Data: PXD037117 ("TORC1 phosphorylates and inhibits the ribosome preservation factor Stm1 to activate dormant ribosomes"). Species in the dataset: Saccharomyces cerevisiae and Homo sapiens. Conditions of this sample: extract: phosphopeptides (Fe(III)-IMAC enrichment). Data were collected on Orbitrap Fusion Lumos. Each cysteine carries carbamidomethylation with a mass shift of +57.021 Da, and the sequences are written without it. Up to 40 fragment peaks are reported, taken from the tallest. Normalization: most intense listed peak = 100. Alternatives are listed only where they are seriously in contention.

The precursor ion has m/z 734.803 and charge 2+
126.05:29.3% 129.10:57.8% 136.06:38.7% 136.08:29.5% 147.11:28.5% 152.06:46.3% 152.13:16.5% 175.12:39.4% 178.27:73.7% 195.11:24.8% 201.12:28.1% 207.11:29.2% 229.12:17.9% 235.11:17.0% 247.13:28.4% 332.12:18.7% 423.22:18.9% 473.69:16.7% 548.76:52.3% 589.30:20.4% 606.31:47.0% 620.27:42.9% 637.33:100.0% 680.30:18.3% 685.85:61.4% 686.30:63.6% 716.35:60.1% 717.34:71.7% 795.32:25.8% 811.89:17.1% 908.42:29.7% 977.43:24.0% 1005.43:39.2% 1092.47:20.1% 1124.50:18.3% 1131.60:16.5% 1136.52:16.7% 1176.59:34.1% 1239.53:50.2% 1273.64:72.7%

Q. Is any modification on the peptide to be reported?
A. Yes, as follows: phosphorylation on S9.

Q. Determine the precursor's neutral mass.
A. The neutral mass is 1467.591 Da, from (m/z − 1.00728) × 2.

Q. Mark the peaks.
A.
m/z 247.13: y2
m/z 235.11: b2
m/z 680.30: b6
m/z 795.32: b7
m/z 908.42: b8
m/z 229.12: y2-H2O
m/z 1136.52: y10-H3PO4
m/z 977.43: b9-H3PO4
m/z 1124.50: b10-H3PO4
m/z 1239.53: b11-H3PO4
m/z 620.27: b11-H3PO4++
m/z 207.11: a2

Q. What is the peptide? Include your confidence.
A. FSSSRDDIS[Phospho]FDI
Conf.: 0.99

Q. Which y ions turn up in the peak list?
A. y2.